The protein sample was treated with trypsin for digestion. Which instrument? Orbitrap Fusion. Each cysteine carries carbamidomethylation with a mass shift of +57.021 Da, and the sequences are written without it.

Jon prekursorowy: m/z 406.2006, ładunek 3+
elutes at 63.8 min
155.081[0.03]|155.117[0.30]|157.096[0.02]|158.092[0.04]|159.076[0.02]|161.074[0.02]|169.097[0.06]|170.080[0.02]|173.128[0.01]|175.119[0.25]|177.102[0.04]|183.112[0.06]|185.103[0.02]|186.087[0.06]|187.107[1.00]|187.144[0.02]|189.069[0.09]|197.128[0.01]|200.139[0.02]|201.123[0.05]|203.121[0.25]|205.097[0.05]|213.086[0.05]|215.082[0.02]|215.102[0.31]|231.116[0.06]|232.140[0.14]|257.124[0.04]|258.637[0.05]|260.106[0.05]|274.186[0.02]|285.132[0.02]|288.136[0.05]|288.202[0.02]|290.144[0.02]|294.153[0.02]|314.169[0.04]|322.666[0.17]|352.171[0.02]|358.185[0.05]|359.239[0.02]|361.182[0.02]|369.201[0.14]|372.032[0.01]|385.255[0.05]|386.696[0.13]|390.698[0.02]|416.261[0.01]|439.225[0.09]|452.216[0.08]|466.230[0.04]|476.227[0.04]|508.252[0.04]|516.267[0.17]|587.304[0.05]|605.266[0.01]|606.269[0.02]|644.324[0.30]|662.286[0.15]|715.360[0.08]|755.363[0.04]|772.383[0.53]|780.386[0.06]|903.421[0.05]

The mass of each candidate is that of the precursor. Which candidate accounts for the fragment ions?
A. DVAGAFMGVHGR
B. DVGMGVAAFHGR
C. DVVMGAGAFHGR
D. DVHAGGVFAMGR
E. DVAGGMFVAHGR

Which one? C, DVVMGAGAFHGR. Matched b and y fragment ions: 6 for A, 9 for B, 18 for C, 3 for D and 6 for E.

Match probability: 0.99
Peak labels: y1-NH3 = 158.092; int MG-CO = 161.074; y1 = 175.119; y3++ = 185.103; int GAG = 186.087; a2 = 187.107; int MG = 189.069; int VM-CO = 203.121; b2 = 215.102; int VM = 231.116; y2 = 232.140; int GAGA = 257.124; y4++ = 258.637; int MGA = 260.106; int FH = 285.132; int VMG = 288.136; y5++ = 294.153; b3 = 314.169; y6++ = 322.666; y3-NH3 = 352.171; y7++ = 358.185; y3 = 369.201; y8++ = 386.696; y9++ = 452.216; y4 = 516.267; y5 = 587.304; y6 = 644.324; y7 = 715.360; y8-NH3 = 755.363; y8 = 772.383; y9 = 903.421